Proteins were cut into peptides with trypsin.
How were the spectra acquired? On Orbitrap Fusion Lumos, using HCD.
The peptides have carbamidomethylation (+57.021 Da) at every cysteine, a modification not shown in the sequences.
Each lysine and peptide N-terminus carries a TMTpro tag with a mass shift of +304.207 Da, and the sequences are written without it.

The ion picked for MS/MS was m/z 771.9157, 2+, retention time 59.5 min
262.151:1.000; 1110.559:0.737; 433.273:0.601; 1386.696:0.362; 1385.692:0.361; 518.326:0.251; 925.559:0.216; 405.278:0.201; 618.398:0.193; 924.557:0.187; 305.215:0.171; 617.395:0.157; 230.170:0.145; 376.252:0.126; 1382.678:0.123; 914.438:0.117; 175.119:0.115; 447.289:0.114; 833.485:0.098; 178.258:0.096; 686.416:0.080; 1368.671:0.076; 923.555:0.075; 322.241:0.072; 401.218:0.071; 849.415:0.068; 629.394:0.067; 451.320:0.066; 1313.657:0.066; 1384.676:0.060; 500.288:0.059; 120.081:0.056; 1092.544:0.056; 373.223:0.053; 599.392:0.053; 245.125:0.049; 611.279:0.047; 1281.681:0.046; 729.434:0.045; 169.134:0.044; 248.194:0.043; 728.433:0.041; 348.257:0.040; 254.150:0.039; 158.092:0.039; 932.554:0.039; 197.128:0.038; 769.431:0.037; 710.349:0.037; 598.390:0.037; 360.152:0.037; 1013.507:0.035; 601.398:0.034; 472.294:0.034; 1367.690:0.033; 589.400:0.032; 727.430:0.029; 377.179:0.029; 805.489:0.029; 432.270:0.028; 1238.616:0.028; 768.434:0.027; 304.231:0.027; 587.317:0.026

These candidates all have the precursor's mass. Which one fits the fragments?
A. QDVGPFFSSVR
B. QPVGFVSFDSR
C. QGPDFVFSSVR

Pick B, QPVGFVSFDSR.

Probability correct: 99%
Fragment assignments: 120.081 -> imm. F | 158.092 -> y1-NH3 | 169.134 -> int PV-CO | 175.119 -> y1 | 197.128 -> int PV | 245.125 -> y2-NH3 | 254.150 -> int PVG | 262.151 -> y2 | 305.215 -> intact tag | 360.152 -> y3-NH3 | 377.179 -> y3 | 401.218 -> int PVGF | 405.278 -> a1 | 433.273 -> b1 | 500.288 -> int PVGFV | 587.317 -> int PVGFVS | 601.398 -> a3 | 611.279 -> y5 | 629.394 -> b3 | 686.416 -> b4 | 710.349 -> y6 | 805.489 -> a5 | 833.485 -> b5 | 914.438 -> y8 | 932.554 -> b6 | 1013.507 -> y9 | 1092.544 -> y10-H2O | 1110.559 -> y10 | 1281.681 -> b9
Likely co-fragmented peptide: AAAVPVEFK (2+), giving 447.289 -> b2 | 451.320 -> y1 | 518.326 -> b3 | 598.390 -> y2 | 617.395 -> b4 | 727.430 -> y3 | 923.555 -> y5